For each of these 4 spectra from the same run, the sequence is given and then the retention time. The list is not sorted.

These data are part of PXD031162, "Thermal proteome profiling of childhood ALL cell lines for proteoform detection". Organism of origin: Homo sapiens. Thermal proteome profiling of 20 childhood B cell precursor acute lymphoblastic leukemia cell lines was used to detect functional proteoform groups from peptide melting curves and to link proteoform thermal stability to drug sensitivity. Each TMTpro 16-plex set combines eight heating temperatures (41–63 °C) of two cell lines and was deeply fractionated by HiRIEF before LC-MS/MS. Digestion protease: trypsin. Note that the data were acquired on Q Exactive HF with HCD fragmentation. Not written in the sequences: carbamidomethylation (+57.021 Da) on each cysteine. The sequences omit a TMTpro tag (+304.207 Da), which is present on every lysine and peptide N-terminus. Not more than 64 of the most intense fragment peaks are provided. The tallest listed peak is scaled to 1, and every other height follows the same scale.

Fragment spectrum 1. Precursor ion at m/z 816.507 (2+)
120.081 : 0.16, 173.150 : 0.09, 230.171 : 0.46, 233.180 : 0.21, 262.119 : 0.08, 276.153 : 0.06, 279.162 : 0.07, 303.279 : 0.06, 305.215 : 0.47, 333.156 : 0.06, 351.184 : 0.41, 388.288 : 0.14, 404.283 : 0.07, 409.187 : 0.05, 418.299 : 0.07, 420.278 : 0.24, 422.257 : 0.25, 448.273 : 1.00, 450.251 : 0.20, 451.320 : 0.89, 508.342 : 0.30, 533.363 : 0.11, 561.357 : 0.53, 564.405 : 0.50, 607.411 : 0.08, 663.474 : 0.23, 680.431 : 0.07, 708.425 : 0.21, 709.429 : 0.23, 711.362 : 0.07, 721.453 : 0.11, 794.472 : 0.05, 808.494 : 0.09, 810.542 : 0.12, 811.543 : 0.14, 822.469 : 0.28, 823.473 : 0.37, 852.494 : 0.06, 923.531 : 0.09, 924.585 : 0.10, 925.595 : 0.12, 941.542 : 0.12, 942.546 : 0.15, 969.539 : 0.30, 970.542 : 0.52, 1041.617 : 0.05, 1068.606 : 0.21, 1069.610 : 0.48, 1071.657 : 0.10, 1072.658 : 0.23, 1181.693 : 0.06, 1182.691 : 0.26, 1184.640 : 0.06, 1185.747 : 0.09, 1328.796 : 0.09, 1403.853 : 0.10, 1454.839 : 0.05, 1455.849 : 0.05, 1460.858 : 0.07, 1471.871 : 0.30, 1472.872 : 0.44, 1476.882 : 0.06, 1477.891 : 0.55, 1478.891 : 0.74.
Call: E(+14.02)IFNFVLK (90%)
Marked peaks: 120.081 is imm F, 305.215 is whole tag, 409.187 is internal FNF, 420.278 is a_1+, 448.273 is b_1+, 451.320 is y_1+, 533.363 is a_2+, 561.357 is b_2+, 564.405 is y_2+, 663.474 is y_3+, 680.431 is a_3+, 708.425 is b_3+, 794.472 is a_4+, 810.542 is y_4+, 822.469 is b_4+, 924.585 is y_5+, 925.595 is y_5+ 13C, 941.542 is a_5+, 969.539 is b_5+, 1068.606 is b_6+, 1071.657 is y_6+, 1181.693 is b_7+
Recorded at 55.3 min

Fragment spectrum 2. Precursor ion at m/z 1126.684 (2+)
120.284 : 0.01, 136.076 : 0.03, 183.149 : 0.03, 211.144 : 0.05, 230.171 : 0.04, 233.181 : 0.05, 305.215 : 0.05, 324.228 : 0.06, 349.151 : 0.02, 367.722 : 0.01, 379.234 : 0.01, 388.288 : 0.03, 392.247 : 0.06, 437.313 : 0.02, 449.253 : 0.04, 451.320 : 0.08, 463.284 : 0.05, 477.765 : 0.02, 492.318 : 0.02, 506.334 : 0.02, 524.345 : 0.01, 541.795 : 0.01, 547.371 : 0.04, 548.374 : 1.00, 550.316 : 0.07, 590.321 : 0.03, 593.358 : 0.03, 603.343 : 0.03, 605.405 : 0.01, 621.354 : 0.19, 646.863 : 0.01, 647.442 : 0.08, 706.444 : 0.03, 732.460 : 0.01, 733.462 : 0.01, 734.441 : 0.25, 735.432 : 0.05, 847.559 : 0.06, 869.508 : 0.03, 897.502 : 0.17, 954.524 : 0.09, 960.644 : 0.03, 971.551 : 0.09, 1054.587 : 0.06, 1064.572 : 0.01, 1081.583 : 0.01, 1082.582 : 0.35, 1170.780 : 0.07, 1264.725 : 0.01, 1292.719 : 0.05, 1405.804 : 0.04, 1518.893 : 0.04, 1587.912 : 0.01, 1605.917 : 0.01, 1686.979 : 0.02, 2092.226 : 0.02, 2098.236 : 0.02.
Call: SASALYGQPLLLSVPK (99%)
Marked peaks: 136.076 is imm Y, 183.149 is internal PL-CO, 211.144 is internal PL, 305.215 is whole tag, 324.228 is internal PLL, 349.151 is internal YGQ, 392.247 is b_1+, 437.313 is internal PLLL, 451.320 is y_1+, 463.284 is b_2+, 524.345 is internal PLLLS, 548.374 is y_2+, 550.316 is b_3+, 593.358 is a_4+, 603.343 is b_4-H2O+, 621.354 is b_4+, 647.442 is y_3+, 706.444 is a_5+, 734.441 is b_5+, 847.559 is y_5+, 869.508 is a_6+, 897.502 is b_6+, 954.524 is b_7+, 960.644 is y_6+, 1054.587 is a_8+, 1064.572 is b_8-H2O+, 1082.582 is b_8+, 1170.780 is y_8+, 1264.725 is a_10+, 1292.719 is b_10+, 1405.804 is b_11+, 1518.893 is b_12+, 1587.912 is b_13-H2O+, 1605.917 is b_13+, 1686.979 is b_14-H2O+
Recorded at 51.7 min

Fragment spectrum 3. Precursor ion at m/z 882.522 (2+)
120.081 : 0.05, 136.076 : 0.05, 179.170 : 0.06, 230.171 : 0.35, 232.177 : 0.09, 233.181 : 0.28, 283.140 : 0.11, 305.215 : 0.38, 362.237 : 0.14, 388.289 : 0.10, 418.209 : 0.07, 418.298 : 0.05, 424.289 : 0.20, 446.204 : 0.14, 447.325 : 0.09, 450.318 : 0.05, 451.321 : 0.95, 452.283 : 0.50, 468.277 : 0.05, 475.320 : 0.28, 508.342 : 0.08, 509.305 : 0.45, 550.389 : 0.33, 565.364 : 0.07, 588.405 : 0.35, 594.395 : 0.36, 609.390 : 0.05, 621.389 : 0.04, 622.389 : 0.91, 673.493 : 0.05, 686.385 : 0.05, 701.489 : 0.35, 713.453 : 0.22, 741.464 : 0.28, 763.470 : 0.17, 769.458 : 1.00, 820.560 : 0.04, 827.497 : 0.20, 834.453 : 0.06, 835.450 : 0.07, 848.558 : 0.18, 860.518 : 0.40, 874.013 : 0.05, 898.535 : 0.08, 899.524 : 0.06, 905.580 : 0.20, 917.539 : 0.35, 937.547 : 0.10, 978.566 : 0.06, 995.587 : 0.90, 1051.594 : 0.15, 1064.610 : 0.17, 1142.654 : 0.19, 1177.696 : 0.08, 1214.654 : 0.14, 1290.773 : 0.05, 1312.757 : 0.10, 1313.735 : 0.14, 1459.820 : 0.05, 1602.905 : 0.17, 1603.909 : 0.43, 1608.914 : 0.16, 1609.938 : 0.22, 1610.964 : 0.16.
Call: FGLFPANYVK (99%)
Marked peaks: 120.081 is imm F, 136.076 is imm Y, 283.140 is internal PAN, 305.215 is whole tag, 424.289 is a_1+, 446.204 is internal PANY, 451.321 is y_1+, 452.283 is b_1+, 509.305 is b_2+, 550.389 is y_2+, 594.395 is a_3+, 622.389 is b_3+, 713.453 is y_3+, 741.464 is a_4+, 769.458 is b_4+, 827.497 is y_4+, 874.013 is precursor-NH3++, 898.535 is y_5+, 937.547 is b_6+, 978.566 is y_6-NH3+, 995.587 is y_6+, 1051.594 is b_7+, 1142.654 is y_7+, 1214.654 is b_8+, 1312.757 is y_9+, 1313.735 is b_9+
Recorded at 51.0 min

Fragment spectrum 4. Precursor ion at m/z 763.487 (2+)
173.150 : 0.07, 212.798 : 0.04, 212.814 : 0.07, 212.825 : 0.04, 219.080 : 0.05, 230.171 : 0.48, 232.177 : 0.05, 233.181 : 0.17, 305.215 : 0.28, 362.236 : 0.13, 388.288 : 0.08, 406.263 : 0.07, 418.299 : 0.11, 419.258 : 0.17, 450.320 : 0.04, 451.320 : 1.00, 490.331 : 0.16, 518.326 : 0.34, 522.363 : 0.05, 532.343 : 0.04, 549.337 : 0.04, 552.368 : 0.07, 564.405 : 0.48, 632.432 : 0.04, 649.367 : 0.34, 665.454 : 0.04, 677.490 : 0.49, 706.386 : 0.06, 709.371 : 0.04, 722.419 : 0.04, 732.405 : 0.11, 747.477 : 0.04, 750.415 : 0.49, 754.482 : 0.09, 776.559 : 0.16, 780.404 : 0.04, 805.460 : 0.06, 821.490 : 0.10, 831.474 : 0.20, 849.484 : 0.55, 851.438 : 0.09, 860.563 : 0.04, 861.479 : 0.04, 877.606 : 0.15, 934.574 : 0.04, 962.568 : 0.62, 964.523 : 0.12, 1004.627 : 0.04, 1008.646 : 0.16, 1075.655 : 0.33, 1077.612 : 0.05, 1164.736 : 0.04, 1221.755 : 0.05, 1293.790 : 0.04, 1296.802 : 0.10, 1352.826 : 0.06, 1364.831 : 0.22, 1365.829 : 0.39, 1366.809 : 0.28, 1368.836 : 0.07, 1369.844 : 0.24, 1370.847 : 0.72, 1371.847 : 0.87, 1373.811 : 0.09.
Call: GGVMTVLIK (99%)
Marked peaks: 305.215 is whole tag, 362.236 is b_1+, 419.258 is b_2+, 451.320 is y_1+, 490.331 is a_3+, 518.326 is b_3+, 564.405 is y_2+, 649.367 is b_4+, 677.490 is y_3+, 722.419 is a_5+, 732.405 is b_5-H2O+, 750.415 is b_5+, 754.482 is precursor-H2O++, 776.559 is y_4+, 821.490 is a_6+, 831.474 is b_6-H2O+, 849.484 is b_6+, 877.606 is y_5+, 934.574 is a_7+, 962.568 is b_7+, 1008.646 is y_6+, 1075.655 is b_8+, 1164.736 is y_8+
Recorded at 46.9 min